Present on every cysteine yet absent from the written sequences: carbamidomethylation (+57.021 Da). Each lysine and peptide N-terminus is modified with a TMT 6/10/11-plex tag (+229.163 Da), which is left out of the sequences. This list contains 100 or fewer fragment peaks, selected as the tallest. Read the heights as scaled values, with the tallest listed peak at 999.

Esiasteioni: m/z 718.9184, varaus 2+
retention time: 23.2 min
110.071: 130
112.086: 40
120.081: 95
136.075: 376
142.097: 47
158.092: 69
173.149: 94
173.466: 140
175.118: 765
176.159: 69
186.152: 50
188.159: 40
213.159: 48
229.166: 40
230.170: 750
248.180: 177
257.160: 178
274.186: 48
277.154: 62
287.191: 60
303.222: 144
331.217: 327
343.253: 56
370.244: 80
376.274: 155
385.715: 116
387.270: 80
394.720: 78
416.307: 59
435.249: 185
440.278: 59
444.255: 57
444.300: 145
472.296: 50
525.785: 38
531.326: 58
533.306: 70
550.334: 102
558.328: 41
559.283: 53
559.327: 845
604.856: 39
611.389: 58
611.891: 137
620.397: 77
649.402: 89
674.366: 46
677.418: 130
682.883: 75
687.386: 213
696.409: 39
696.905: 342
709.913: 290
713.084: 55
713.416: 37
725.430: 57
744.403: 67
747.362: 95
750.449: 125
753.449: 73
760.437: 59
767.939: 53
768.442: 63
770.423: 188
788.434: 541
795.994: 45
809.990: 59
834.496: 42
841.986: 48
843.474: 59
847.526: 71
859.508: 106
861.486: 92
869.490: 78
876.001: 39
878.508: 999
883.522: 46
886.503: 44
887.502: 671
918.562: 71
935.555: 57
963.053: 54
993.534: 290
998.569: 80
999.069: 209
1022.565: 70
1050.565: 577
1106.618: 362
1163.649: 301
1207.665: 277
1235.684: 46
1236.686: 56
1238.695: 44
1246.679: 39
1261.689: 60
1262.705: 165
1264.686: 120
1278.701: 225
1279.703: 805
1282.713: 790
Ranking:
1. TLDQTVYLVR (confident)
Theoretical neutral mass: 1435.8238 Da; Error: -1.1 ppm; Explained intensity: 57%; Cleavages seen: 9 of 9; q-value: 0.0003; Precursor neutral mass: 1435.822 Da
Fragment assignments: 112.086 imm(R-NH3); 136.075 imm(Y); 158.092 y1-NH3; 175.118 y1; 213.159 int. LV; 230.170 tag ion; 257.160 y2-NH3; 274.186 y2; 277.154 int. YL; 303.222 a1; 331.217 b1; 370.244 y3-NH3; 387.270 y3; 416.307 a2; 444.300 b2; 533.306 y4-NH3; 550.334 y4; 559.327 b3; 649.402 y5; 687.386 b4; 709.913 prec-H2O²⁺; 750.449 y6; 760.437 a5; 770.423 b5-H2O; 788.434 b5; 859.508 a6; 861.486 y7-NH3; 869.490 b6-H2O; 878.508 y7; 887.502 b6; 993.534 y8; 1022.565 a7; 1050.565 b7; 1106.618 y9; 1163.649 b8
Further peaks fit a co-eluting peptide: LEVRPQHFAGLGPFK, charge 3, m/z 718.75; its peaks: 376.274 y1; 472.296 b2; 620.397 y3; 677.418 y4; 847.526 y6; 918.562 y7

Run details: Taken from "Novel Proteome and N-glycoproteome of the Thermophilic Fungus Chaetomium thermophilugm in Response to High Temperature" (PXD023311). Species of origin: Thermochaetoides thermophila. Digested with trypsin. Instrument used: Q Exactive Plus. Fragmentation used: HCD.